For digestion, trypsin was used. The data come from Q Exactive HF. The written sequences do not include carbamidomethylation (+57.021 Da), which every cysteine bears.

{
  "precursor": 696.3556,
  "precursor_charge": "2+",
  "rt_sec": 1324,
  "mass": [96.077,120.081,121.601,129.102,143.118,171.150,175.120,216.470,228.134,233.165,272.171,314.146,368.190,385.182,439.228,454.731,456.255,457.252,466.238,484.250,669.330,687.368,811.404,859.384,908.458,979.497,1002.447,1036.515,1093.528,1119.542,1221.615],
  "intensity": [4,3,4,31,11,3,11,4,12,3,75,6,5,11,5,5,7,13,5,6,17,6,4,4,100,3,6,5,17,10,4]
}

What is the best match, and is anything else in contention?
* AVGAGGAPAAPDAGGPR | confident

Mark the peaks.
143.118 = a2, 175.120 = y1, 228.134 = b3, 272.171 = y2, 454.731 = y10^2, 456.255 = a7, 457.252 = y5, 466.238 = b7-H2O, 484.250 = b7, 669.330 = y7, 811.404 = y9, 908.458 = y10, 979.497 = y11, 1036.515 = y12, 1093.528 = y13

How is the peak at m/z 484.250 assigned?
m/z 484.250 is assigned as b7, that is, the first 7 residues (AVGAGGA), charge 1+.

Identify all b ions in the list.
b3 and b7.

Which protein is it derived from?
Thymidine phosphorylase (deoA, Q0RRG3), residues 292 to 308.